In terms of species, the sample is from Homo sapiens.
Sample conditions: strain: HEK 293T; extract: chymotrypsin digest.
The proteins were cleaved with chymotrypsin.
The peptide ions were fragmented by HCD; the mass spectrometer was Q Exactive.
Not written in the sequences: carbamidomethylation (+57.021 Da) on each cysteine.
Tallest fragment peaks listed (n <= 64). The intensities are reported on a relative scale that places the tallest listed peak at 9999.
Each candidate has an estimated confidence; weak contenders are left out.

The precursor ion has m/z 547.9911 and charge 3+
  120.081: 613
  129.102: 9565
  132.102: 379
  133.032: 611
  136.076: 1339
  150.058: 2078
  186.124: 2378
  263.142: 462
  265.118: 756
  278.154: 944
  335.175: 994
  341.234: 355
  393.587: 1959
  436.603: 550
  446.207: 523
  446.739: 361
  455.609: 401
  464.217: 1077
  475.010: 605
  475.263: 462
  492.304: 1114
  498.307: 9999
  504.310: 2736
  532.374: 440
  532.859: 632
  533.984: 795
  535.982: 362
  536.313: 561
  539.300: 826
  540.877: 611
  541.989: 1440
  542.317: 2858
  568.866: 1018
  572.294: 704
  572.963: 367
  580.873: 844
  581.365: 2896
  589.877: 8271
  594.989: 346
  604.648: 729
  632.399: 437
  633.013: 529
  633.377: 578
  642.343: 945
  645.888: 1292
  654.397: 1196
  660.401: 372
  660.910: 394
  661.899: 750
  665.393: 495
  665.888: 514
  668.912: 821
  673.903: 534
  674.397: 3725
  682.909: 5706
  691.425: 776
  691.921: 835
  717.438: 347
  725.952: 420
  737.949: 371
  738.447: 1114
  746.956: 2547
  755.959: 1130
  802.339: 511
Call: RRLVRIGVLDEGKM
Probability: 0.99
Mods: none
Molecular formula: C70H128N24O19S
Matched intensity: 46%
Backbone bonds with an ion: 5 of 13
Protein: Small ribosomal subunit protein uS4 (RPS9, P46781)
Protein positions: 79-92
Specificity: one end was not made by the enzyme
Residues whose order the peaks leave open: R1-R5, I6-D10
Fragment assignments:
  120.081: 613 ?
  129.102: 9565 ?
  132.102: 379 ?
  133.032: 611 ?
  136.076: 1339 ?
  150.058: 2078 y1
  186.124: 2378 internal-GK
  263.142: 462 ?
  265.118: 756 ?
  278.154: 944 y2
  335.175: 994 y3
  341.234: 355 b5++
  393.587: 1959 ?
  436.603: 550 ?
  446.207: 523 y4-H2O
  446.739: 361 ?
  455.609: 401 ?
  464.217: 1077 y4
  475.010: 605 ?
  475.263: 462 ?
  492.304: 1114 ?
  498.307: 9999 ?
  504.310: 2736 ?
  532.374: 440 ?
  532.859: 632 ?
  533.984: 795 ?
  535.982: 362 ?
  536.313: 561 ?
  539.300: 826 ?
  540.877: 611 ?
  541.989: 1440 p-H2O+++
  542.317: 2858 p-NH3+++
  568.866: 1018 ?
  572.294: 704 ?
  572.963: 367 ?
  580.873: 844 b10-H2O++
  581.365: 2896 b10-NH3++
  589.877: 8271 b10++
  594.989: 346 ?
  604.648: 729 ?
  632.399: 437 ?
  633.013: 529 ?
  633.377: 578 ?
  642.343: 945 ?
  645.888: 1292 b11-NH3++
  654.397: 1196 b11++
  660.401: 372 ?
  660.910: 394 ?
  661.899: 750 ?
  665.393: 495 ?
  665.888: 514 ?
  668.912: 821 ?
  673.903: 534 b12-H2O++
  674.397: 3725 b12-NH3++
  682.909: 5706 b12++
  691.425: 776 ?
  691.921: 835 ?
  717.438: 347 ?
  725.952: 420 ?
  737.949: 371 b13-H2O++
  738.447: 1114 b13-NH3++
  746.956: 2547 b13++
  755.959: 1130 ?
  802.339: 511 ?